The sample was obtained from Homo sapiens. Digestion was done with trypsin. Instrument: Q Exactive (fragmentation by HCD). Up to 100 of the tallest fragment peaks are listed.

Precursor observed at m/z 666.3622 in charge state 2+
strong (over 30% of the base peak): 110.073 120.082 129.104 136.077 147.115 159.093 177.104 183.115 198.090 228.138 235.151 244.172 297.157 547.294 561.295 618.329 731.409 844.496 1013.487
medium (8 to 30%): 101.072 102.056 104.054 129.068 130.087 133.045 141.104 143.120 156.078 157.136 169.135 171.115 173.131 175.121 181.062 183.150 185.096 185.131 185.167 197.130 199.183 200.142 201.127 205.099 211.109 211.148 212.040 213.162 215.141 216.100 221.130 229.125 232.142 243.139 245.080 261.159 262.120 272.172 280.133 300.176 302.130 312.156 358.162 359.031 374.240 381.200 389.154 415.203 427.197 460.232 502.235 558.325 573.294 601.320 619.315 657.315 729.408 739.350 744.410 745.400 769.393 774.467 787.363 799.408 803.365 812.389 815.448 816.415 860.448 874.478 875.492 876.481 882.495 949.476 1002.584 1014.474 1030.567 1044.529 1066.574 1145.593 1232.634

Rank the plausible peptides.
VSDWLIASVEGR, probability 99%

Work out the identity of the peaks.
y1 +R (175.121), y2 +G (232.142), y5 +SVE (547.294), y6 +A (618.329), y7 +I (731.409), y8 +L (844.496), y9 +W (1030.567), y10 +D (1145.593), y10 2+ (573.294), y11 +S (1232.634), b3 +VSD (302.130), E immonium (102.056), W immonium (159.093)